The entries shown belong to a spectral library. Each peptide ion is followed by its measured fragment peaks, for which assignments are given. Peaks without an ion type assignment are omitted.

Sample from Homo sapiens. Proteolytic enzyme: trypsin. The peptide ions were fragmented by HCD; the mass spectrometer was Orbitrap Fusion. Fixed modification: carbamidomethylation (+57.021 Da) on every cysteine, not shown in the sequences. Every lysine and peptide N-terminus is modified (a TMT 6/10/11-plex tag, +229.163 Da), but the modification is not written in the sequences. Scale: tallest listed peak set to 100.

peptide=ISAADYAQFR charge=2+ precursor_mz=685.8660
101.071 4 Imm-Q
120.081 11 Imm-F
136.076 16 Imm-Y
158.092 9 y1-NH3
175.119 26 y1
230.170 100 intact tag
305.161 11 y2-NH3
315.259 18 a1
322.187 3 y2
343.254 24 b1
430.286 15 b2
473.328 4 a3
501.324 7 b3
521.287 6 y4
676.866 9 precursor-H2O++
677.369 10 precursor-H2O++ isotope
799.374 5 y6
850.448 25 b6
870.404 5 y7
921.490 22 b7
941.442 9 y8
1021.555 4 a8
1028.480 55 y9
1049.555 13 b8
How sure: high

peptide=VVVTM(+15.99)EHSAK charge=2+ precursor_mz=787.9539
110.071 2 Imm-H
230.170 11 intact tag
301.244 6 a1
329.238 10 b1
376.275 4 y1
400.311 5 a2
428.307 10 b2
447.313 4 y2
527.375 6 b3
534.345 6 y3
600.431 1 a4
628.424 4 b4
671.405 6 y4
711.461 1 b5-CH4SO
755.954 100 precursor-CH4SO++
778.951 2 precursor-H2O++
800.441 3 y5
840.498 2 b6-CH4SO
883.482 3 y6-CH4SO
904.502 1 b6
977.565 2 b7-CH4SO
984.529 6 y7-CH4SO
1041.560 2 b7
1048.532 2 y7
1083.602 5 y8-CH4SO
1135.625 1 b9-CH4SO
1147.596 2 y8
1182.670 6 y9-CH4SO
1246.667 3 y9
How sure: high

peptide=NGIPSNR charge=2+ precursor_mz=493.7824
112.087 7 Imm-R-NH3
158.092 7 y1-NH3
175.119 46 y1
230.170 56 intact tag
272.135 12 y2-NH3
289.162 3 y2
299.134 4 internal-PSN
316.218 4 a1
344.213 18 b1
359.168 3 y3-NH3
401.234 31 b2
456.220 32 y4-NH3
473.246 28 y4
484.778 22 precursor-H2O++
485.271 51 precursor-NH3++
486.324 34 a3
514.318 100 b3
586.332 4 y5
643.352 20 y6
680.391 5 b5-H2O
698.405 14 b5
784.448 4 a6
812.442 13 b6
How sure: fairly high

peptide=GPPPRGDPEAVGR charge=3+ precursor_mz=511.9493
112.087 2 Imm-R-NH3
158.092 3 y1-NH3
175.119 8 y1
215.114 3 y2-NH3
227.102 2 internal-PE
230.170 8 intact tag
232.140 1 y2
287.192 8 b1
298.139 2 internal-PEA
314.674 5 y6++
331.209 2 y3
367.730 5 b5++
384.244 6 b2
402.246 9 y4
453.753 100 b7++
502.281 1 b8++
505.946 2 precursor-H2O+++
531.289 2 y5
566.800 8 b9++
575.799 1 y11++
602.319 9 b10++
610.328 2 y6-H2O
611.315 2 y6-NH3
615.816 1 y12-NH3++
616.317 1 y12-NH3++ isotope
624.329 4 y12++
628.341 80 y6
651.853 4 b11++
680.361 4 b12++
800.390 5 y8
889.473 5 b7-NH3
939.464 2 y9-NH3
1036.520 2 y10-NH3
1133.572 1 y11-NH3
How sure: high

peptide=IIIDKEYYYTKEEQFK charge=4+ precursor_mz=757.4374
136.075 10 Imm-Y
230.170 85 intact tag
315.259 15 a1
343.254 41 b1
376.275 25 y1
456.338 14 b2
523.345 18 y2
569.422 12 b3
585.880 27 b6++
651.403 24 y3
667.410 12 b7++
667.911 14 b7++ isotope
684.452 66 b4
706.755 12 b11+++
748.942 9 b8++
749.446 13 b8++ isotope
749.767 18 b12+++
752.934 32 precursor-H2O++++
753.185 33 precursor-NH3++++
753.436 41 precursor-NH3++++ isotope
753.686 36 precursor-NH3++++ 2nd isotope
765.930 10 y8++
766.433 13 y8++ isotope
780.445 17 y4
781.767 100 y12+++
792.785 24 b13+++
820.114 9 y13+++
820.441 21 y13+++ isotope
835.464 14 b14+++
847.466 28 y9++
857.804 18 y14+++
880.995 10 b10++
884.493 9 b15+++
895.499 62 y15+++
909.490 19 y5
928.998 17 y10++
How sure: high

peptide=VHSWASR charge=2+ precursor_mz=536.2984
110.071 45 Imm-H
112.087 13 Imm-R-NH3
158.092 15 y1-NH3
159.091 8 Imm-W
175.119 53 y1
230.170 100 intact tag
245.124 15 y2-NH3
262.151 7 y2
301.243 26 a1
329.238 37 b1
370.208 10 b4++
372.183 12 y6++
396.722 7 b5-H2O++
440.238 7 b6-H2O++
466.297 18 b2
519.270 6 y4
527.290 29 precursor-H2O++
553.329 22 b3
606.301 18 y5
739.409 16 b4
743.358 56 y6
810.445 14 b5
879.464 9 b6-H2O
897.471 15 b6
How sure: high